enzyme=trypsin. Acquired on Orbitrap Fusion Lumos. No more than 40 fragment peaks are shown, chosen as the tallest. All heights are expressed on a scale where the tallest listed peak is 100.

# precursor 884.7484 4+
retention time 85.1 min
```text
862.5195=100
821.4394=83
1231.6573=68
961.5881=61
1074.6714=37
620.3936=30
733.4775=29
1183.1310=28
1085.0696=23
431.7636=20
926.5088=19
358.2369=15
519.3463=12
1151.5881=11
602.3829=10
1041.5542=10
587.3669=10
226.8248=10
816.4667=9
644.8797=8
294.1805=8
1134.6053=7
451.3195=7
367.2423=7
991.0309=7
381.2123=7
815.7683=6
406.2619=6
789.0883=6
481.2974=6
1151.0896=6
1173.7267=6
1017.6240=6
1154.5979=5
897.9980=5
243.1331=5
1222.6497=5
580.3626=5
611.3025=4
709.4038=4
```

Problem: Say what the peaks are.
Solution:
m/z 243.1331: LE internal
m/z 294.1805: PPV internal
m/z 381.2123: PPVS internal
m/z 406.2619: b1
m/z 451.3195: y1
m/z 519.3463: b2
m/z 580.3626: y2
m/z 587.3669: y7 2+
m/z 602.3829: b3-H2O
m/z 611.3025: PPVSTE internal
m/z 620.3936: b3
m/z 644.8797: y8 2+
m/z 709.4038: y9 2+
m/z 733.4775: b4
m/z 789.0883: y18 3+
m/z 816.4667: y11 2+
m/z 821.4394: y19 3+
m/z 862.5195: b5
m/z 897.9980: y12 2+
m/z 926.5088: y13 2+
m/z 961.5881: b6
m/z 991.0309: y14 2+
m/z 1017.6240: y6
m/z 1041.5542: y15 2+
m/z 1074.6714: b7
m/z 1085.0696: y16 2+
m/z 1134.6053: y17 2+
m/z 1173.7267: y7
m/z 1183.1310: y18 2+
m/z 1222.6497: y19-H2O 2+
m/z 1231.6573: y19 2+

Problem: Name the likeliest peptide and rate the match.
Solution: (tmtpro)-TITLEVLPPVSTEGYTIEDRPVLQEK(tmtpro)
Certainty: almost certain, 99%

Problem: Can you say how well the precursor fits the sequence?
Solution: That is an error of -1.1 ppm, since the calculated m/z is 884.7493.